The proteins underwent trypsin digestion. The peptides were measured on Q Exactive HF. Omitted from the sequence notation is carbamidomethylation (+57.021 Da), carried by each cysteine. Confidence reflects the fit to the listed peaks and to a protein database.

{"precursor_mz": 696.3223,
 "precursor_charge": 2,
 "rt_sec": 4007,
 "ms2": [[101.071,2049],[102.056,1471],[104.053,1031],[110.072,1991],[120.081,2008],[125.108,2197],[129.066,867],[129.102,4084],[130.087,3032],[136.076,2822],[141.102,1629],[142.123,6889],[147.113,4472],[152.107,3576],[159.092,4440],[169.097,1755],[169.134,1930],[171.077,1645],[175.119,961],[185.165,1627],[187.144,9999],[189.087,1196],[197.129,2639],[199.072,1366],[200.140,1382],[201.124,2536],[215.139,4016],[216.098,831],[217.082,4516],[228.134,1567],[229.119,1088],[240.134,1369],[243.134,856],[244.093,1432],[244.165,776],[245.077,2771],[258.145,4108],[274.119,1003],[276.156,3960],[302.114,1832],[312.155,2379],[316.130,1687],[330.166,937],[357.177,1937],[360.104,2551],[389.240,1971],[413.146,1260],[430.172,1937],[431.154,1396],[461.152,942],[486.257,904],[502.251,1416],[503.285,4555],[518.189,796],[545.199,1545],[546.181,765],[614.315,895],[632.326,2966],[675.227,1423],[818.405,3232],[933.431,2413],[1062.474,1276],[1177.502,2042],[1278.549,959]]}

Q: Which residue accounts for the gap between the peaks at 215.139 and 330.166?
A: A difference of 115.027 is observed; it matches aspartate (D), residue mass 115.027.

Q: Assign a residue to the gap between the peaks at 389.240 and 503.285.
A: Gap of 114.045 observed, consistent with residue mass 114.043 for asparagine (N).

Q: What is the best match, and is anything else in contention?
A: LTDEDWENIEK 99%

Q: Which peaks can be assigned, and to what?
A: 187.14 a(2), 503.29 y(4), 217.08 int. TD, 147.11 y(1), 159.09 Imm-W, 258.15 y(2)-H2O, 129.10 y(1)-H2O, 215.14 b(2), 276.16 y(2), 818.41 y(6), 130.09 y(1)-NH3, 632.33 y(5), 245.08 int. DE, 197.13 b(2)-H2O, 360.10 int. DED, 933.43 y(7), 312.16 b(3)-H2O, 1177.50 y(9), 389.24 y(3), 357.18 int. ENI, 430.17 int. WEN, 302.11 int. DW, 316.13 int. WE, 228.13 int. NI, 545.20 int. DWEN, 102.06 Imm-E, 244.09 int. EN, 431.15 int. EDW, 200.14 int. NI-CO, 199.07 int. TD-H2O, 1062.47 y(8), 413.15 int. EDW-H2O, 189.09 int. TD-CO, 274.12 int. DW-CO, 1278.55 y(10), 461.15 int. TDED, 330.17 b(3), 486.26 y(4)-NH3, 614.32 y(5)-H2O, 243.13 int. IE, 216.10 int. EN-CO, 546.18 int. DEDW

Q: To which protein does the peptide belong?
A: Lipoate--protein ligase 1 (SAV1028, A0A0H3JR16), residues 217 to 227.

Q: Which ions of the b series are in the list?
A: b2 and b3.

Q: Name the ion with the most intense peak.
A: The ion a(2) accounts for m/z 187.144: the first 2 residues (LT), charge 1+, minus CO.